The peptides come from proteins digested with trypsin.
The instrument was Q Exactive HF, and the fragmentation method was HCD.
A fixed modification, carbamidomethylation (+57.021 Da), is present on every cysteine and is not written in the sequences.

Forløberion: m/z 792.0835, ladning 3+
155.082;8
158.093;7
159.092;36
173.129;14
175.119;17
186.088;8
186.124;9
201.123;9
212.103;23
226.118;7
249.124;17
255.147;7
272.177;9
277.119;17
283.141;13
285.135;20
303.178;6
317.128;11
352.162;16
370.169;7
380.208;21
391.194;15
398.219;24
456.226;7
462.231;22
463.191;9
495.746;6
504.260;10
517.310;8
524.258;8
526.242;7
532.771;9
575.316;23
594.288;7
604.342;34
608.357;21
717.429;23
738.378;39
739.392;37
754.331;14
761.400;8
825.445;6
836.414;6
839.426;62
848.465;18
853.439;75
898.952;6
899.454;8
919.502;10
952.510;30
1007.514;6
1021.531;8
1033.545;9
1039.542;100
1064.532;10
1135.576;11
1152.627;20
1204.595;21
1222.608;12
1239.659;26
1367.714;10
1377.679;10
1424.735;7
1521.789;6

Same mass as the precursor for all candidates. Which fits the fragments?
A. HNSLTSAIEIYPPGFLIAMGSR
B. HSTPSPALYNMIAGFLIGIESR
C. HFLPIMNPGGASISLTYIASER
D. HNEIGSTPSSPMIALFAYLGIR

C - HFLPIMNPGGASISLTYIASER. The b and y ions that match come to 1 for A, 3 for B, 25 for C and 2 for D.

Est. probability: 0.99
Fragment assignments:
m/z 175.119: y(1)
m/z 391.194: y(3)
m/z 462.231: y(4)
m/z 575.316: y(5)
m/z 738.378: y(6)
m/z 839.426: y(7)
m/z 952.510: y(8)
m/z 1039.542: y(9)
m/z 1152.627: y(10)
m/z 1239.659: y(11)
m/z 1367.714: y(13)
m/z 1424.735: y(14)
m/z 1521.789: y(15)
m/z 761.400: y(15)(2+)
m/z 285.135: b(2)
m/z 398.219: b(3)
m/z 608.357: b(5)
m/z 739.392: b(6)
m/z 853.439: b(7)
m/z 1007.514: b(9)
m/z 504.260: b(9)(2+)
m/z 1064.532: b(10)
m/z 532.771: b(10)(2+)
m/z 1135.576: b(11)
m/z 1222.608: b(12)
m/z 158.093: y(1)-NH3
m/z 1021.531: y(9)-H2O
m/z 380.208: b(3)-H2O
m/z 836.414: b(7)-NH3
m/z 495.746: b(9)-NH3(2+)
m/z 524.258: b(10)-NH3(2+)
m/z 1204.595: b(12)-H2O
m/z 825.445: a(7)
m/z 155.082: internal PG
m/z 173.129: internal SI-CO
m/z 186.088: internal GGA
m/z 201.123: internal SI
m/z 212.103: internal NP
m/z 283.141: internal PGGA
m/z 456.226: internal PIMN